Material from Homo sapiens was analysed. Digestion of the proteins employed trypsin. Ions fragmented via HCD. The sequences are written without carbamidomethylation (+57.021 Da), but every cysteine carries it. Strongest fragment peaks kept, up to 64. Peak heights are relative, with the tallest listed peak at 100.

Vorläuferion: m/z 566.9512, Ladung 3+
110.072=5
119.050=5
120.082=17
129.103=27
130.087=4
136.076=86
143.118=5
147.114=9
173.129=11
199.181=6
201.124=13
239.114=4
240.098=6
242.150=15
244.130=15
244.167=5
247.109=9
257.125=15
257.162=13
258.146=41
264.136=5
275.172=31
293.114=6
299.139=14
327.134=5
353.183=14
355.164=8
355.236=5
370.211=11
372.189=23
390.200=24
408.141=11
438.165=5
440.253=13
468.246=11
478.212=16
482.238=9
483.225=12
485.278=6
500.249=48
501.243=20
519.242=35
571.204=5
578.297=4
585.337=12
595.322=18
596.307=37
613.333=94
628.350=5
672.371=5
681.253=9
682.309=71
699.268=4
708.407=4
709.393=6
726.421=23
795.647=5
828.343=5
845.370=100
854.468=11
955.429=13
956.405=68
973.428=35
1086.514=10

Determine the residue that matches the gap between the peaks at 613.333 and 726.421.
The distance between the peaks is 113.088, which fits the residue mass of leucine or isoleucine (L/I), 113.084.

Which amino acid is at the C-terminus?
Lysine [K].

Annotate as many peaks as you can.
147.114 y_1 +K, 275.172 y_2 +Q, 390.200 y_3 +D, 519.242 y_4 +Q(deam), 682.309 y_5 +Y, 845.370 y_6 +Y, 973.428 y_7 +Q, 1086.514 y_8 +I, 244.130 b_3 +SGV, 372.189 b_4 +Q, 500.249 b_5 +Q, 613.333 b_6 +L, 726.421 b_7 +I, 854.468 b_8 +Q, 129.103 y_1-H2O, 130.087 y_1-NH3, 257.162 y_2-H2O, 258.146 y_2-NH3, 828.343 y_6-NH3, 956.405 y_7-NH3, 478.212 y_7-H2O 2+, 355.164 b_4-NH3, 482.238 b_5-H2O, 483.225 b_5-NH3, 595.322 b_6-H2O, 596.307 b_6-NH3, 708.407 b_7-H2O, 709.393 b_7-NH3, 585.337 a_6, 242.150 int QL, 257.125 int QQ, 293.114 int YQ(deam), 299.139 int YY-CO, 327.134 int YY, 355.236 int QLI, 370.211 int QQL, 408.141 int YQ(deam)D, 571.204 int YYQ(deam)D, 136.076 immonium Y

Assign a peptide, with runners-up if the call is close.
- SGVQQLIQYYQ(deam)DQK: very strong

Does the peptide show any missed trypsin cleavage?
No missed cleavages.

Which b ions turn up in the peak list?
b3, b4, b5, b6, b7 and b8.

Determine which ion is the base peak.
Assignment for m/z 845.370: y_6, i.e. the last 6 residues (YYQDQK), charge 1+.